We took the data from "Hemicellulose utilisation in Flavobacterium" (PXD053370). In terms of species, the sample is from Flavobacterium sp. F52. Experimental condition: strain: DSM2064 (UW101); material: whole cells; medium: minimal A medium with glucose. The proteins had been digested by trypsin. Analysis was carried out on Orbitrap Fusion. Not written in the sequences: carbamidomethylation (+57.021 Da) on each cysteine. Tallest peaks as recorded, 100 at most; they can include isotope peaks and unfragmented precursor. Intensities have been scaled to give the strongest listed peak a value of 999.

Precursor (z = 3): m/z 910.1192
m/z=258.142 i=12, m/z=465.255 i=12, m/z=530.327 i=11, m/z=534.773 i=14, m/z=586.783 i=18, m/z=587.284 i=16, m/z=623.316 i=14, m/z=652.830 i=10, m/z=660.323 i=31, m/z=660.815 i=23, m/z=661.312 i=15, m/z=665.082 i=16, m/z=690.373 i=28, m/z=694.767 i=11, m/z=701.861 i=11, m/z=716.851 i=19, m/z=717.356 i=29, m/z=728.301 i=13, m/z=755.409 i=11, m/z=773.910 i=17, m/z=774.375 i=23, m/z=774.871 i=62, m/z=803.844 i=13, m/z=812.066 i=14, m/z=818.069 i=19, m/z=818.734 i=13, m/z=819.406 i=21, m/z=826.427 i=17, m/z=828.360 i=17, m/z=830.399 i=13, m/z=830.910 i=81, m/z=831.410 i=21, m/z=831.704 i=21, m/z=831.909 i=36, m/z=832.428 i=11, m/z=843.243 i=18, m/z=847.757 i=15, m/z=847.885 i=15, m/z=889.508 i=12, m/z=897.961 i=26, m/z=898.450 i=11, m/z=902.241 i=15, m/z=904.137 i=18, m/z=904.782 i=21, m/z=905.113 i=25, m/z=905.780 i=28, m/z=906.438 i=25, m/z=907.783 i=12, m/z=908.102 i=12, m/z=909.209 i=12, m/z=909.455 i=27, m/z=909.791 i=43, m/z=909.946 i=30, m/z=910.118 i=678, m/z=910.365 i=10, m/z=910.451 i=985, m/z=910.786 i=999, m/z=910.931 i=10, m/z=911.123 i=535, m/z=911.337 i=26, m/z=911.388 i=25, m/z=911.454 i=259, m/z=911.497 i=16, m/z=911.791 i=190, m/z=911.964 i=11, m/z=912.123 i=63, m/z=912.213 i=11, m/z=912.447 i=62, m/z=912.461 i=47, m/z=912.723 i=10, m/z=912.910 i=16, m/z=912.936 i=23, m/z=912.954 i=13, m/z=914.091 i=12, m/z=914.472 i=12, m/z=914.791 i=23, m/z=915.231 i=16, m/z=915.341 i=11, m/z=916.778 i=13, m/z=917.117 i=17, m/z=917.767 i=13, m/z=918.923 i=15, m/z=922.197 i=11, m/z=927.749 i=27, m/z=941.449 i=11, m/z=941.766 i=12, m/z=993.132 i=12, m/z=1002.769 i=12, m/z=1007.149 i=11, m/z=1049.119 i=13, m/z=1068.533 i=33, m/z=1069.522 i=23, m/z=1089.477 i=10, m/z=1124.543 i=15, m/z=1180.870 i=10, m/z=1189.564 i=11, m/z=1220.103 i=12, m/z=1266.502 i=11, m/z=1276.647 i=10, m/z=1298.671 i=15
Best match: YIGLKDEN(deam)THFLDLPFYETGQVK
Confidence: 85%
Competing matches: n/a
Modifications: deamidation on N8
Elemental formula: C127H186N28O39
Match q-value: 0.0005
Neutral mass: 2727.336 Da
Order not shown by the fragments: Y1-I2, G3-D6, E7-N8, T9-H10, P15-K23
Identified fragments:
- y5-NH3++, 258.14
- y9++, 534.77
- b10++, 586.78
- b10++ isotope, 587.28
- b11++, 660.32
- b6, 690.37
- b12++, 716.85
- b12++ isotope, 717.36
- b13++, 774.38
- y21+++, 818.07
- b14++, 830.91
- b14++ isotope, 831.41
- b14++ 2nd isotope, 831.91
- y15++, 897.96
- p+++, 910.12
- p+++ isotope, 910.45
- p+++ 2nd isotope, 910.79
- p+++ 3rd isotope, 911.12
- y9, 1068.53
- y20-NH3++, 1189.56